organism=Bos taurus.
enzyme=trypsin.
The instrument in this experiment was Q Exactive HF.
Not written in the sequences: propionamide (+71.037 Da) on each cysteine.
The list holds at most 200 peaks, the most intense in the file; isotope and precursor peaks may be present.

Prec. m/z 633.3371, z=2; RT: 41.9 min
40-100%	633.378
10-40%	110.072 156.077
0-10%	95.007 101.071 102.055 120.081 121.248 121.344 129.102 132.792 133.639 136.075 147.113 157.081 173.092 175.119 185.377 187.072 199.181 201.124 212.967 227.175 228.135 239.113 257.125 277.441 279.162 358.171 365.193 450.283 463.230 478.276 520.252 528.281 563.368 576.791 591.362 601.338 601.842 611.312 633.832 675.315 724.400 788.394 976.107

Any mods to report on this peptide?
Yes, the peptide bears oxidation on M6.

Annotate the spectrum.
156.08: y1 +H, 257.13: y2 +T, 358.17: y3 +T, 528.28: y5 +AV, 675.32: y6 +M(ox), 788.39: y7 +I, 463.23: y8^2 +H, 520.25: y9^2 +N, 576.79: y10^2 +L, 227.18: b2 +LL, 478.28: b4 +NH, 591.36: b5 +I, 239.11: y2-18, 611.31: y6-64, 724.40: y7-64, 199.18: a2, 450.28: a4, 563.37: a5, 601.34: precursor-64^2, 201.12: VT internal, 228.14: LN internal, 365.19: LNH internal, 110.07: imm(H), 157.08: y1+i, 601.84: precursor-64^2+i

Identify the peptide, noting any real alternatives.
LLNHIM(ox)AVTTH 99%